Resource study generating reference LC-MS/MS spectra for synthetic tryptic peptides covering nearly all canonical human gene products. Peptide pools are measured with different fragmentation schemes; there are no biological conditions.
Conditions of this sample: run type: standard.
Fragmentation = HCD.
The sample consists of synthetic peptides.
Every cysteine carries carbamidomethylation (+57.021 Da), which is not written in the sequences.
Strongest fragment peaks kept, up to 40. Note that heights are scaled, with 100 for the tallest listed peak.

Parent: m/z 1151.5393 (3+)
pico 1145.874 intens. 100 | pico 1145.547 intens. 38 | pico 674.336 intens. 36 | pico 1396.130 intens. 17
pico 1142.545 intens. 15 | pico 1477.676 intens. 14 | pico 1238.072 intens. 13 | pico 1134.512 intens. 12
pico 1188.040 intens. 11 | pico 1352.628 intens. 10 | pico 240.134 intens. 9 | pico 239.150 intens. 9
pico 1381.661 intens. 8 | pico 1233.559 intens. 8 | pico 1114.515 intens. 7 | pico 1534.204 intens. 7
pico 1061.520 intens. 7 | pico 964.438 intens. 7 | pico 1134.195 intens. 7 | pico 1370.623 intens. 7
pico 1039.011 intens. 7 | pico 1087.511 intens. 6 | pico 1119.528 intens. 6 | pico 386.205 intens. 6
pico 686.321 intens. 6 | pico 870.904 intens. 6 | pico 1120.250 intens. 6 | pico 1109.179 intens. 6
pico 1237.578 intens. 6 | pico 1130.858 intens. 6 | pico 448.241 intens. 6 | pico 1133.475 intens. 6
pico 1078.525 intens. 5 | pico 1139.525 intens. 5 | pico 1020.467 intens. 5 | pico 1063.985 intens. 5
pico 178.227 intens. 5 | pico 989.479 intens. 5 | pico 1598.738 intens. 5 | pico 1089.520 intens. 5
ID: QKEIYSTEVFTSNNAELQHEDESVPEATEK
Est. probability: 0.99
Alternative assignments: none
Elemental formula: C147H226N38O58 | Error: +1.7 ppm | Explained intensity: 75% | Neutral mass: 3451.596 Da | Residues the ladder does not order: Q1-K2, T7-E8, N13-A15, E16-Q18, E20-D21, E22-V24, P25-E26, A27-K30
Labelled peaks: 239.150 -> b2-18, 240.134 -> b2-17, 386.205 -> b3, 448.241 -> y4, 674.336 -> y6, 870.904 -> y15^2+, 989.479 -> y9, 1020.467 -> y18^2+, 1061.520 -> b9-17, 1063.985 -> y19^2+, 1078.525 -> b9, 1114.515 -> y20^2+, 1145.547 -> parent-18^3+, 1145.874 -> parent-17^3+, 1188.040 -> y21^2+, 1233.559 -> y11, 1237.578 -> y22^2+, 1238.072 -> y22^2+ iso1, 1352.628 -> y24^2+, 1370.623 -> y12, 1396.130 -> y25^2+, 1477.676 -> y26^2+, 1534.204 -> y27^2+, 1598.738 -> y28^2+